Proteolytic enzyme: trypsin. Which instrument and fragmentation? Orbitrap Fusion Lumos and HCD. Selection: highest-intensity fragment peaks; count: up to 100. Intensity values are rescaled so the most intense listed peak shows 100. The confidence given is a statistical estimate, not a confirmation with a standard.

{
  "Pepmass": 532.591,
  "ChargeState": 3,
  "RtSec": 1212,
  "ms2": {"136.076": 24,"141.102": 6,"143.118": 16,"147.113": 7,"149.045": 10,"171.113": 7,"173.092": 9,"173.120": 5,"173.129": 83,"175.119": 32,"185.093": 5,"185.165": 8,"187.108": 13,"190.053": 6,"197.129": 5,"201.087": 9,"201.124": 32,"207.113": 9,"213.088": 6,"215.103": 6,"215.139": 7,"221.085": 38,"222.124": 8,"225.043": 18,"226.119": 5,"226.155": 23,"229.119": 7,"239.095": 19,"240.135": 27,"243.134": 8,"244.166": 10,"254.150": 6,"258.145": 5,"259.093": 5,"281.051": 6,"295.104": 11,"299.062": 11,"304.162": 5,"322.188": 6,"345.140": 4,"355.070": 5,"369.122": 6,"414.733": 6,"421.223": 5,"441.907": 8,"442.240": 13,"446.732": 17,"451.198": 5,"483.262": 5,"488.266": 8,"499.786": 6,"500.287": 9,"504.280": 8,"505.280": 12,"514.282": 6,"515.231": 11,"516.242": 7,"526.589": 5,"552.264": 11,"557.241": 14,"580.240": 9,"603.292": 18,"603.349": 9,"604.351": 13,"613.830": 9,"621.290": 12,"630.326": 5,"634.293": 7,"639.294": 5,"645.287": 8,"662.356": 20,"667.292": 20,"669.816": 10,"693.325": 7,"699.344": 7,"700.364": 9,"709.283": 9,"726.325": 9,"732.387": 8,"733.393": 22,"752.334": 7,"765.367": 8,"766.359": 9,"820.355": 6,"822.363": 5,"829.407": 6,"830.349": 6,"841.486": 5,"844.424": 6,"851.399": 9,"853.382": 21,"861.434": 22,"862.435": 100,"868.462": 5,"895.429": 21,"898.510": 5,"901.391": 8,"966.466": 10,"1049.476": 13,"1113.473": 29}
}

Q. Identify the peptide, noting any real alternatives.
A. {"EKPKPDAYDMM(ox)VR": "fairly confident", "EKPKPDAYDM(ox)MVR": "doubtful"}

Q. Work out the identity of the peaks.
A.
136.076	imm. Y
175.119	y1
240.135	b2-H2O
258.145	b2
421.223	y3
451.198	y7++
488.266	y4-CH4SO
526.589	p-H2O+++
552.264	y4
557.241	y9++
603.292	y5-CH4SO
621.290	y10++
667.292	y5
669.816	y11++
766.359	y6-CH4SO
830.349	y6
901.391	y7
1049.476	y9-CH4SO
1113.473	y9
Probably co-isolated: TVEEVTVER, 2+, precursor 531.28. Ions: b2 201.124, y2 304.162, y4 504.280, y5 603.349, y6 732.387, y7 861.434